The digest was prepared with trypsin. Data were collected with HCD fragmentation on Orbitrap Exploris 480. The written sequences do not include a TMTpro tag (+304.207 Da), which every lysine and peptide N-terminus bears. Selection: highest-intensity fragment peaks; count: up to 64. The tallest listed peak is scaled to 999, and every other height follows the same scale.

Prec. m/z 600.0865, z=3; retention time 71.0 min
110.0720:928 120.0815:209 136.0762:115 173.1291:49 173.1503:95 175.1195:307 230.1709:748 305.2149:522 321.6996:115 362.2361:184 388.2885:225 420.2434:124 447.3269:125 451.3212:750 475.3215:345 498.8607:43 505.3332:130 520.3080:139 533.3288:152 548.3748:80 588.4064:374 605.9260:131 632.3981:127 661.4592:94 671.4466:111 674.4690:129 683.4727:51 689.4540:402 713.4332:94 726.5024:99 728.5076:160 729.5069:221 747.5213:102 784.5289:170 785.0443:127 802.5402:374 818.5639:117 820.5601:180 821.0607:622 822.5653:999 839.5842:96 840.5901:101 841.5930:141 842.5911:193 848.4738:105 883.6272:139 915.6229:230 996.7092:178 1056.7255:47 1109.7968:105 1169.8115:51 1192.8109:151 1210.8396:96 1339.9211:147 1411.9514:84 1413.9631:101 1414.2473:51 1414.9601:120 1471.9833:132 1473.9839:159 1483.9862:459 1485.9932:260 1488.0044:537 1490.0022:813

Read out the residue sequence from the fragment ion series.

From precursor m/z 600.0865 and charge 3+, the neutral mass comes to 1797.238 Da.

y ladder from the C-terminus, baseline water + proton = 19.018:
y1 451.3212: +432.3034 = K(+304.21)
y2 883.6272: +432.3060 = K(+304.21)
y3 996.7092: +113.0820 = L/I
y4 1109.7968: +113.0876 = L/I
y5 1210.8396: +101.0428 = T
How far from the last y ion to MH+? 587.41 = an unassigned stretch

b ladder as read from the N-terminus, with a proton (1.007) as the base:
b1 362.2361: +361.2288 = G with the terminal +304.21
b2 475.3215: +113.0854 = L/I
b3 588.4064: +113.0849 = L/I
b4 689.4540: +101.0476 = T
b5 802.5402: +113.0862 = L/I
b6 915.6229: +113.0827 = L/I
MH+ less water exceeds the last b ion by 864.61, corresponding to tentatively K(+304.21) + K(+304.21)

The spectrum matches GLLTILKK, whose calculated mass is 1797.227 Da. Note that the steps do not separate L from I.

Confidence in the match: 99%
Matched peaks: 305.2149 (whole tag), 362.2361 (b(1)), 447.3269 (a(2)), 451.3212 (y(1)), 475.3215 (b(2)), 498.8607 (y(3) 2+), 588.4064 (b(3)), 605.9260 (y(5) 2+), 661.4592 (a(4)), 671.4466 (b(4)-H2O), 674.4690 (b(7) 2+), 689.4540 (b(4)), 784.5289 (b(5)-H2O), 802.5402 (b(5)), 883.6272 (y(2)), 915.6229 (b(6)), 996.7092 (y(3)), 1109.7968 (y(4)), 1210.8396 (y(5))